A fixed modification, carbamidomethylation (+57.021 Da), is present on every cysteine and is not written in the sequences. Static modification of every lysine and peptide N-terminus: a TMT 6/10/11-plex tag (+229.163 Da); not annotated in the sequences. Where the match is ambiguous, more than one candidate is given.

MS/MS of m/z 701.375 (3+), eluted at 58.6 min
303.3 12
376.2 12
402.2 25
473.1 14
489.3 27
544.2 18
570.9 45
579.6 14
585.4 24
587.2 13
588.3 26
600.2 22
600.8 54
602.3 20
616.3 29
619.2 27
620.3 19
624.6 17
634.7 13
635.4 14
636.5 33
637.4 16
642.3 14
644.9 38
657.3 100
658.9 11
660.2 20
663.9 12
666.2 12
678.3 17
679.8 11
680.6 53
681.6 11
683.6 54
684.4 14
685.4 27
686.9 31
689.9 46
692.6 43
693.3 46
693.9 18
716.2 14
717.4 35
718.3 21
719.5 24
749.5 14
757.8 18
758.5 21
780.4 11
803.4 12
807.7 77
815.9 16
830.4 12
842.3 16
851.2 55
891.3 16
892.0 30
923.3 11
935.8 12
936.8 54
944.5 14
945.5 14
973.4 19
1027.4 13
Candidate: DNQELESLNIEVSVAGR
Confidence: high, 99%
Molecular formula: C85[13C]4H149N24[15N]O33
Share of listed intensity explained: 29%
Backbone bonds with an ion: 9 of 16
Observed mass: 2101.103 Da
Residues whose order the peaks leave open: D1-Q3, L5-L8, A15-R17
Interpreted peaks:
ion	m/z
y3	303.3
y4	402.2
y5	489.3
y6	588.3
y7	717.4
y8	830.4
y9	944.5
y9++	473.1
b3	587.2
b4	716.2
b10++	693.3
b11++	757.8
b12++	807.7
b13++	851.2
b7-H2O	1027.4
b8-H2O++	570.9
y7 13C	718.3

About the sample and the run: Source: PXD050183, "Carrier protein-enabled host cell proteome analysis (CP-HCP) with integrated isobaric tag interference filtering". The sample originates from Escherichia coli. Conditions of this sample: strain: DH5-alpha; material: cell lysate digest; medium: LB broth. Proteolytic enzyme: trypsin. Instrument used: Orbitrap Fusion. Fragmentation used: CID. Expect fragment mass errors of up to 0.5 m/z.